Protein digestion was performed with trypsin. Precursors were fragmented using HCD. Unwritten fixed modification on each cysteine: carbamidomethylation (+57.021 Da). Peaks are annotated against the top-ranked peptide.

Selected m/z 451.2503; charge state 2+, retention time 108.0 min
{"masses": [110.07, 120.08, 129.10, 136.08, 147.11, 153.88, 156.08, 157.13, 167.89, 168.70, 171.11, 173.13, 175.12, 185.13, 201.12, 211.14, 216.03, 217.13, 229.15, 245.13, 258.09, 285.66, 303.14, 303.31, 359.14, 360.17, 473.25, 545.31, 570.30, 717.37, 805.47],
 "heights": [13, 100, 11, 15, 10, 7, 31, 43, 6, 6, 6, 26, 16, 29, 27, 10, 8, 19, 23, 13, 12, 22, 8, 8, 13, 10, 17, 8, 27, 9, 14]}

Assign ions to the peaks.
* 110.07 = H immonium
* 120.08 = F immonium
* 156.08 = y(1)
* 157.13 = a(2)
* 171.11 = internal-LG
* 185.13 = b(2)
* 211.14 = internal-PL
* 217.13 = internal-FP-CO
* 245.13 = internal-FP
* 285.66 = y(5)++
* 303.14 = y(2)
* 360.17 = y(3)
* 473.25 = y(4)
* 570.30 = y(5)
* 717.37 = y(6)

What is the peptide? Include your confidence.
ALFPLGFH (high, 99%)

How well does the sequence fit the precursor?
The computed m/z is 451.2502; the error is therefore +0.3 ppm.

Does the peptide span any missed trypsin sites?
The peptide contains none.

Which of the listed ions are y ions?
y1, y2, y3, y4, y5 and y6.